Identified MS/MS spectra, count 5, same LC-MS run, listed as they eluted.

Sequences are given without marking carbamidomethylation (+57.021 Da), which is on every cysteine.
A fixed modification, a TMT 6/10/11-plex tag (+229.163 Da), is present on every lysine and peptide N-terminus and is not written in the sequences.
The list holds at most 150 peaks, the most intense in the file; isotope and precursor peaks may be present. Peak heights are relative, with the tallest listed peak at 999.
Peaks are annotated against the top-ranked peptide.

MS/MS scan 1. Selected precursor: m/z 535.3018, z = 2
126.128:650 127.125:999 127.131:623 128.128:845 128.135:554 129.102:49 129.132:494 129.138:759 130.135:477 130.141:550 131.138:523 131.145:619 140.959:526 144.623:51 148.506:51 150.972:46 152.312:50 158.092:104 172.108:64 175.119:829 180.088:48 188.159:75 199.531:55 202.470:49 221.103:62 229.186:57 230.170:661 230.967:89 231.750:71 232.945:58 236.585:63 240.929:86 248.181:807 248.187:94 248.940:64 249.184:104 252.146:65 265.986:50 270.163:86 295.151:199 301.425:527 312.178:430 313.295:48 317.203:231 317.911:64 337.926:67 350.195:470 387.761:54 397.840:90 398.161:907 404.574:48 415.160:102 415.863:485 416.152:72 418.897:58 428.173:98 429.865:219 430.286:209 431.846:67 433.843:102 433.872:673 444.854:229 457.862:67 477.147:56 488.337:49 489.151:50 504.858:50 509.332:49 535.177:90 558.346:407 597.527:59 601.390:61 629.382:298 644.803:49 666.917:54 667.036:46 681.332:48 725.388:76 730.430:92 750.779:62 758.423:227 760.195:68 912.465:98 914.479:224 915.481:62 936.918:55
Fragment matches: reporter at 126.128; reporter at 127.125; reporter at 127.131; reporter at 128.128; reporter at 128.135; reporter at 129.132; reporter at 129.138; reporter at 130.135; reporter at 130.141; reporter at 131.138; reporter at 131.145; y1-NH3+ at 158.092; y1+ at 175.119; tag ion at 230.170; y2-NH3+ at 295.151; y2+ at 312.178; b1+ at 317.203; b2+ at 430.286; b3+ at 558.346; a4+ at 601.390; b4+ at 629.382; a5+ at 730.430; b5+ at 758.423
Candidate: SLQAEHR (98%)
Backbone bonds with an ion: 6 of 6
Precursor neutral mass: 1068.589 Da

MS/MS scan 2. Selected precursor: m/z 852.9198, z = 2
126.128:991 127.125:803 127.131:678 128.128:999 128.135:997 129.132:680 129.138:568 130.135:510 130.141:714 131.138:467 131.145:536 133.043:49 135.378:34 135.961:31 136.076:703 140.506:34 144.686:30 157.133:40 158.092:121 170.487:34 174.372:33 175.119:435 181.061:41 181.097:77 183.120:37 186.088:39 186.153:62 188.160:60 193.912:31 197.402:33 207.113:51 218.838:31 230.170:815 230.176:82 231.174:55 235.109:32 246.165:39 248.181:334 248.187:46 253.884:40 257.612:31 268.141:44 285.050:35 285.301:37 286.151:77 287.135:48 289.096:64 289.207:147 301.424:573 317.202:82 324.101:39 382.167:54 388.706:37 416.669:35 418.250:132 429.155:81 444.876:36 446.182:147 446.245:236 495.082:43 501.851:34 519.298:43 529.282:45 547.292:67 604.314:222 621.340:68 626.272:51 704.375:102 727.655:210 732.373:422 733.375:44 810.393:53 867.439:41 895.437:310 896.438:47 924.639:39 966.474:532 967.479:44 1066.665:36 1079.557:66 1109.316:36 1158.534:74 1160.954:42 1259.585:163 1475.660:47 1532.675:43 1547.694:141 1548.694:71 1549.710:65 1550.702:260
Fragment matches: reporter at 126.128; reporter at 127.125; reporter at 127.131; reporter at 128.128; reporter at 128.135; reporter at 129.132; reporter at 129.138; reporter at 130.135; reporter at 130.141; reporter at 131.138; reporter at 131.145; imm. C(cam) at 133.043; imm. Y at 136.076; y1-NH3+ at 158.092; y1+ at 175.119; GQ internal at 186.088; YA-CO internal at 207.113; tag ion at 230.170; tag ion isotope at 231.174; YA internal at 235.109; y2-NH3+ at 286.151; TGQ internal at 287.135; CQ internal at 289.096; a1+ at 289.207; b1+ at 317.202; YC internal at 324.101; a2+ at 418.250; y3-NH3+ at 446.182; b2+ at 446.245; a3+ at 519.298; b3-H2O+ at 529.282; b3+ at 547.292; b4+ at 604.314; y4+ at 626.272; a5+ at 704.375; b5+ at 732.373; b5+ isotope at 733.375; y6+ at 810.393; a6+ at 867.439; b6+ at 895.437; b6+ isotope at 896.438; b7+ at 966.474; b7+ isotope at 967.479; b8+ at 1079.557; y9+ at 1158.534; y10+ at 1259.585
Candidate: SETGQYAIYCQR (99%)
Backbone bonds with an ion: 9 of 11
Precursor neutral mass: 1703.825 Da

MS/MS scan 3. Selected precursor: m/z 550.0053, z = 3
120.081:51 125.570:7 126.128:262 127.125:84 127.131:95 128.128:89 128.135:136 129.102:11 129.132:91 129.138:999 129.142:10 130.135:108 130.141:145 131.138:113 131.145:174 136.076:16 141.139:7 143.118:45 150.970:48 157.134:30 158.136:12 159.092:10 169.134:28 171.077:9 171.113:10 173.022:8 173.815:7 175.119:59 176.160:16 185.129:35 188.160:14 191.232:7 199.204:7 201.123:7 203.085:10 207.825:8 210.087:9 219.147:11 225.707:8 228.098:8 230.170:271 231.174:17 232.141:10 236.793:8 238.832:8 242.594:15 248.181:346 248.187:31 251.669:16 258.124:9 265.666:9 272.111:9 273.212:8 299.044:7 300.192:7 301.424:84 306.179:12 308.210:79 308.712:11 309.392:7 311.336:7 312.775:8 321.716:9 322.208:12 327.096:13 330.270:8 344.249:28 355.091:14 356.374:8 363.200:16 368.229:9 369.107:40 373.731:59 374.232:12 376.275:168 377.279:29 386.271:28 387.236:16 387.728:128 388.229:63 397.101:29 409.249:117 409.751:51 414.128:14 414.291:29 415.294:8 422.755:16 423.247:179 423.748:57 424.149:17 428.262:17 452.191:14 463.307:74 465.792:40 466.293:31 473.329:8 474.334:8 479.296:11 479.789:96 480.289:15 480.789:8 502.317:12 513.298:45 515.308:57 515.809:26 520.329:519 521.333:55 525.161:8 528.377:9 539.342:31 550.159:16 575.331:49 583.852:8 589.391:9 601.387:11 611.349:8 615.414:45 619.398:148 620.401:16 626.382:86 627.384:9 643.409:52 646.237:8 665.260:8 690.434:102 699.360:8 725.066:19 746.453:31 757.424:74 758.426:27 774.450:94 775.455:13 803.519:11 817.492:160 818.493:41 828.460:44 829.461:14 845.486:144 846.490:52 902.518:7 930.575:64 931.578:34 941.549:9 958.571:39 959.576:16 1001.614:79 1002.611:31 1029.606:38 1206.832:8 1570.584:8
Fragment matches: reporter at 126.128; reporter at 127.125; reporter at 127.131; reporter at 128.128; reporter at 128.135; reporter at 129.132; reporter at 129.138; reporter at 129.142; reporter at 130.135; reporter at 130.141; reporter at 131.138; reporter at 131.145; AV-CO internal at 143.118; AL-CO internal at 157.134; AV internal at 171.113; AL internal at 185.129; SI internal at 201.123; MA internal at 203.085; tag ion at 230.170; tag ion isotope at 231.174; b3++ at 265.666; b4++ at 322.208; y1+ at 376.275; y1+ isotope at 377.279; b1+ at 386.271; b5++ at 387.728; b5++ isotope at 388.229; b6++ at 423.247; b6++ isotope at 423.748; y2+ at 463.307; b7++ at 479.789; b7++ isotope at 480.289; b7++ 2nd isotope at 480.789; y3-H2O+ at 502.317; b3-NH3+ at 513.298; b8++ at 515.308; b8++ isotope at 515.809; y3+ at 520.329; y3+ isotope at 521.333; y4-H2O+ at 601.387; a4+ at 615.414; y4+ at 619.398; y4+ isotope at 620.401; b4-NH3+ at 626.382; b4-NH3+ isotope at 627.384; b4+ at 643.409; y5+ at 690.434; a5+ at 746.453; b5-NH3+ at 757.424; b5-NH3+ isotope at 758.426; b5+ at 774.450; b5+ isotope at 775.455; y6+ at 803.519; a6+ at 817.492; a6+ isotope at 818.493; b6-NH3+ at 828.460; b6-NH3+ isotope at 829.461; b6+ at 845.486; b6+ isotope at 846.490; a7+ at 930.575; a7+ isotope at 931.578; b7-NH3+ at 941.549; b7+ at 958.571; b7+ isotope at 959.576; a8+ at 1001.614; a8+ isotope at 1002.611; b8+ at 1029.606
Candidate: RGSIMALAVGSK (99%)
Backbone bonds with an ion: 10 of 11
Precursor neutral mass: 1646.994 Da

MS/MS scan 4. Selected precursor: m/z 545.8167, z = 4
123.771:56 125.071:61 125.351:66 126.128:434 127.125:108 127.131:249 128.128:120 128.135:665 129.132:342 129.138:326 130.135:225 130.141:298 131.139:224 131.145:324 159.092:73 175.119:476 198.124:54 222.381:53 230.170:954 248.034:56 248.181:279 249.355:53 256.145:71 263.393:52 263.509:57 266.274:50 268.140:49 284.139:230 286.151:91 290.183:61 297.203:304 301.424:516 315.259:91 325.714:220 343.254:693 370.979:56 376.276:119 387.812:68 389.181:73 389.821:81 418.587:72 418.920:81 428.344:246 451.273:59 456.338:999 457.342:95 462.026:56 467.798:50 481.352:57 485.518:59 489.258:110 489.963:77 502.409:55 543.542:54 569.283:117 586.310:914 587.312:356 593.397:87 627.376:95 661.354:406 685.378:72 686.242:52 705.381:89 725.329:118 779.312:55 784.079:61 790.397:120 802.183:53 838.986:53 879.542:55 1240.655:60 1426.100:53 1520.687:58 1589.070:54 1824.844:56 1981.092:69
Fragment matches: reporter at 126.128; reporter at 127.125; reporter at 127.131; reporter at 128.128; reporter at 128.135; reporter at 129.132; reporter at 129.138; reporter at 130.135; reporter at 130.141; reporter at 131.139; reporter at 131.145; imm. W at 159.092; y1+ at 175.119; tag ion at 230.170; PW-CO internal at 256.145; PW internal at 284.139; y2-NH3+ at 286.151; b3++ at 297.203; a1+ at 315.259; b4++ at 325.714; b1+ at 343.254; b7+++ at 418.587; b7+++ isotope at 418.920; a2+ at 428.344; b2+ at 456.338; b2+ isotope at 457.342; y3+ at 489.258; y4-NH3+ at 569.283; y4+ at 586.310; y4+ isotope at 587.312; b3+ at 593.397; b7++ at 627.376; GMKD internal at 661.354; y5+ at 685.378
Candidate: LLHGMKDEIVPWQR (99%)
Backbone bonds with an ion: 9 of 13
Precursor neutral mass: 2179.238 Da

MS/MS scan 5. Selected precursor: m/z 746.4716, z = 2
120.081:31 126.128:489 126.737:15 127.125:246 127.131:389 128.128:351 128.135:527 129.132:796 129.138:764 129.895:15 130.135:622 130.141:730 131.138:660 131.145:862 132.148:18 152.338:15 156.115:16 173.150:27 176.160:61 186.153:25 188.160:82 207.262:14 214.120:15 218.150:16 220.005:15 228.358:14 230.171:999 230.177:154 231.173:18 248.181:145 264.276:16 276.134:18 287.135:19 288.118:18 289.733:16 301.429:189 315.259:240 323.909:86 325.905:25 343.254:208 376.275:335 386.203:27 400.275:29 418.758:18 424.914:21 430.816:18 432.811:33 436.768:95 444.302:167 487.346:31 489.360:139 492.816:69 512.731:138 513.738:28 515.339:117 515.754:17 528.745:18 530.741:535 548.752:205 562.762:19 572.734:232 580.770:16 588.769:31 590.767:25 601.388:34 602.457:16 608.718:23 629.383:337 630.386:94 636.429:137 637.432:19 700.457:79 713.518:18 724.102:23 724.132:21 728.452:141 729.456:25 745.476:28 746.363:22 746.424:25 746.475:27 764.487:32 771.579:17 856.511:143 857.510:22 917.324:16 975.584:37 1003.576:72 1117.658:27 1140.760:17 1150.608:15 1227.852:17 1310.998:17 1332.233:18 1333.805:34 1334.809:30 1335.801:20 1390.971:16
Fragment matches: imm. F at 120.081; reporter at 126.128; reporter at 127.125; reporter at 127.131; reporter at 128.128; reporter at 128.135; reporter at 129.132; reporter at 129.138; reporter at 130.135; reporter at 130.141; reporter at 131.138; reporter at 131.145; reporter isotope at 132.148; tag ion at 230.171; tag ion isotope at 231.173; TAN internal at 287.135; a1+ at 315.259; b1+ at 343.254; y1+ at 376.275; TANV internal at 386.203; b2+ at 444.302; a3+ at 487.346; y2+ at 489.360; b3+ at 515.339; a4+ at 601.388; b4+ at 629.383; b4+ isotope at 630.386; y3+ at 636.429; y3+ isotope at 637.432; a5+ at 700.457; b5+ at 728.452; b5+ isotope at 729.456; y4-H2O+ at 746.475; y4+ at 764.487; b6+ at 856.511; b6+ isotope at 857.510; a7+ at 975.584; b7+ at 1003.576
Candidate: LTANVQFIK (99%)
Backbone bonds with an ion: 8 of 8
Precursor neutral mass: 1490.929 Da

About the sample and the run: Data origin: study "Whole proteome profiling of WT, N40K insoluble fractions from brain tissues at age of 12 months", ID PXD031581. The sample originates from Mus musculus. Sample conditions: run type: fraction series; material: hippocampus; time: 12 months of age; extract: RIPA-insoluble fraction (8 M urea, 2% SDS); tmt mix: wild type and N40K transgenic; fraction: 32. Proteins were cut into peptides with trypsin. How were the spectra acquired? On Q Exactive HF, using HCD.